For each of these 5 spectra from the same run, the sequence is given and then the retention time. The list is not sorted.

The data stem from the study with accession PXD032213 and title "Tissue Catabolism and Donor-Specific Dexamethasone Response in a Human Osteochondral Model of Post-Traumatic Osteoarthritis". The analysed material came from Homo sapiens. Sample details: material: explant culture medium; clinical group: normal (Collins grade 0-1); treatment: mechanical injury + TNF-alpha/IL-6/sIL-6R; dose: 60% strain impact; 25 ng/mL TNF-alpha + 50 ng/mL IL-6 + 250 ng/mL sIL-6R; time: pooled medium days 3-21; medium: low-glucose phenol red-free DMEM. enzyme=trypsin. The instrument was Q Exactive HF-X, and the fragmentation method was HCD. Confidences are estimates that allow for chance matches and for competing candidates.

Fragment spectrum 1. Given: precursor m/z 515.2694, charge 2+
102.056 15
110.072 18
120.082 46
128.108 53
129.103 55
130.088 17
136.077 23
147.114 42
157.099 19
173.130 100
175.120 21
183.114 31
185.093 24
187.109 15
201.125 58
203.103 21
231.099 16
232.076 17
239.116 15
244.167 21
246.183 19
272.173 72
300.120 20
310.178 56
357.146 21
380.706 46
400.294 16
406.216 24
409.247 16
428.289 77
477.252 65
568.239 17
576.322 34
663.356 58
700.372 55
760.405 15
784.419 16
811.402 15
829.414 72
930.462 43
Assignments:
mz,ion
147.114,y_1 +K
310.178,y_2 +Y
409.247,y_3 +V
700.372,y_6 +GSF
829.414,y_7 +E
930.462,y_8 +T
201.125,b_2 +VT
129.103,y_1-H2O
130.088,y_1-NH3
811.402,y_7-H2O
183.114,b_2-H2O
173.130,a_2
203.103,internal TE-CO
231.099,internal TE
102.056,Imm-E
120.082,Imm-F
136.077,Imm-Y
Plausible peptides:
* VTEGSFVYK - 0.99
Elution time: 20.6 minutes

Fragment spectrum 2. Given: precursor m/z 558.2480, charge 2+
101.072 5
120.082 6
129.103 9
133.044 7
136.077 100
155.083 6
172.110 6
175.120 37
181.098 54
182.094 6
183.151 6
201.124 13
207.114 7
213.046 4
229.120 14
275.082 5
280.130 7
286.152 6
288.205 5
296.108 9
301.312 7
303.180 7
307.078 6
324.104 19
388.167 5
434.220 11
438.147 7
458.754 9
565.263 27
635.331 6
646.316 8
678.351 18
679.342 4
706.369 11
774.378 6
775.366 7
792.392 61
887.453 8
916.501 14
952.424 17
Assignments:
mz,ion
175.120,y_1 +R
303.180,y_2 +Q
434.220,y_3 +M
565.263,y_4 +M
678.351,y_5 +L
792.392,y_6 +N
952.424,y_7 +C[Carbamidomethyl]
324.104,b_2 +YC[Carbamidomethyl]
438.147,b_3 +N
286.152,y_2-NH3
775.366,y_6-NH3
296.108,a_2
275.082,internal C[Carbamidomethyl]N
388.167,internal C[Carbamidomethyl]NL
101.072,Imm-Q
133.044,Imm-C(cam)
136.077,Imm-Y
Plausible peptides:
* YC[Carbamidomethyl]NLMMQR - 0.99
Elution time: 22.2 minutes

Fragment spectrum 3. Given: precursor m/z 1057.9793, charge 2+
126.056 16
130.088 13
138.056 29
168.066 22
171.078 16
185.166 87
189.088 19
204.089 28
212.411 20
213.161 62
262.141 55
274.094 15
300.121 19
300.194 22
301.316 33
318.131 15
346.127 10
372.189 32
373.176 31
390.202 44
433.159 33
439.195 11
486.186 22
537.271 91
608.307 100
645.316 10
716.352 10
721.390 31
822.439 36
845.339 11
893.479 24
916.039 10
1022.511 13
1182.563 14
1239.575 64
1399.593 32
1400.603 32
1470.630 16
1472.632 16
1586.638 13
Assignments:
mz,ion
262.141,y_2 +DK
390.202,y_3 +Q
537.271,y_4 +F
608.307,y_5 +A
721.390,y_6 +L
822.439,y_7 +T
893.479,y_8 +A
1022.511,y_9 +E
1182.563,y_10 +C[Carbamidomethyl]
1239.575,y_11 +G
1399.593,y_12 +C[Carbamidomethyl]
1470.630,y_13 +A
213.161,b_2 +LV
300.194,b_3 +S
645.316,b_6 +TED
716.352,b_7 +A
130.088,y_1-NH3
372.189,y_3-H2O
373.176,y_3-NH3
185.166,a_2
171.078,internal ST-H2O
189.088,internal ST
300.121,internal STE-H2O
318.131,internal STE
346.127,internal TED
433.159,internal STED
1400.603,y_12 M+1
Plausible peptides:
* LVSTEDAC[Carbamidomethyl]GC[Carbamidomethyl]EATLAFQDK - 0.99
Elution time: 30.6 minutes

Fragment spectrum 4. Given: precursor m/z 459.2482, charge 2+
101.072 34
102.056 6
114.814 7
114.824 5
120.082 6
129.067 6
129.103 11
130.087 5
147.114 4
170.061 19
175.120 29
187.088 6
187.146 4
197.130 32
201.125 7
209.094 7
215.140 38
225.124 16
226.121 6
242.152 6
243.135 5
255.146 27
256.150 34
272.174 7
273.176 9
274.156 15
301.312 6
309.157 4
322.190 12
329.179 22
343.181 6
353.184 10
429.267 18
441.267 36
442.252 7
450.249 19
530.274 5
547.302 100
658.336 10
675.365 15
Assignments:
mz,ion
175.120,y_1 +R
322.190,y_2 +F
450.249,y_4 +GA
547.302,y_5 +P
274.156,y_5(2+)
675.365,y_6 +Q
243.135,b_2 +EI
530.274,y_5-NH3
658.336,y_6-NH3
225.124,b_2-H2O
353.184,b_3-H2O
102.056,a_1
215.140,a_2
129.067,internal GA
226.121,internal QP
242.152,internal IQ
101.072,Imm-Q
120.082,Imm-F
Plausible peptides:
* EIQPGAFR - 0.99
Elution time: 19.6 minutes

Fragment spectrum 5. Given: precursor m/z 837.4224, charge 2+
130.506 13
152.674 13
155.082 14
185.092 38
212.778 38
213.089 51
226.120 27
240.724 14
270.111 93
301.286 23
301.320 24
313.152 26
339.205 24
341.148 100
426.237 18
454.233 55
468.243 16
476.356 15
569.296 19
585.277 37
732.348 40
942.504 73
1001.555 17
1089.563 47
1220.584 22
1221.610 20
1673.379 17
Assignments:
mz,ion
468.243,y_4
569.296,y_5 +T
942.504,y_8 +PIY
1089.563,y_9 +F
1220.584,y_10 +M
213.089,b_2 +DP
270.111,b_3 +G
341.148,b_4 +A
454.233,b_5 +L
585.277,b_6 +M
732.348,b_7 +F
185.092,a_2
313.152,a_4
426.237,a_5
155.082,internal PG
226.120,internal PGA
339.205,internal PGAL
Plausible peptides:
* DPGALMFPIYTYTGK - 0.99
Elution time: 47.9 minutes